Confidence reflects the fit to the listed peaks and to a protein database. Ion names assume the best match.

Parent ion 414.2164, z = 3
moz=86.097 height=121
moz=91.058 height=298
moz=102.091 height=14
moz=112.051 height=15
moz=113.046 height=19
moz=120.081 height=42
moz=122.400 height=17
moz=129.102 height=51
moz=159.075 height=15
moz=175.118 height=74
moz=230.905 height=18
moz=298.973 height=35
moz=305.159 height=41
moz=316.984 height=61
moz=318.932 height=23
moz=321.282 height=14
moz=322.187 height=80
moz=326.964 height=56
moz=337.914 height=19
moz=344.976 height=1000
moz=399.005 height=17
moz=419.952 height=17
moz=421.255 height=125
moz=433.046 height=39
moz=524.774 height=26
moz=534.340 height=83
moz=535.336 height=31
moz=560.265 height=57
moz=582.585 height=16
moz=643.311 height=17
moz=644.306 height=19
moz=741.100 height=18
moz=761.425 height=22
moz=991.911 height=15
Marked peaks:
- 175.12: y1 +R
- 322.19: y2 +F
- 421.26: y3 +V
- 534.34: y4 +I
- 560.27: b6
- 305.16: y2-NH3
- 761.43: y7-CH4SO
- 86.10: L/I immonium
- 120.08: F immonium
Rank 1: KTGESGM[Oxidation]IVFR
Match confidence: 99%
Other contenders: none
Formula: C53H89N15O17S
Theoretical neutral mass: 1239.6282 Da
Error: -0.6 ppm
Explained intensity: 26%
Cleavages seen: 5 of 10
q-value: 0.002
Species: Homo sapiens
Residues the ladder does not order: K1-G6

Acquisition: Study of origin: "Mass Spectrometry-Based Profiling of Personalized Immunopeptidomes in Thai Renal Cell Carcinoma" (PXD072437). The sample was sourced from Homo sapiens. Conditions of this sample: material: kidney tumour tissue; clinical group: renal cell carcinoma; extract: HLA class I immunopeptides (W6/32 immunoprecipitation); fraction: 2. No enzymatic digestion preceded the measurement of these peptides. Data acquired on Q Exactive HF.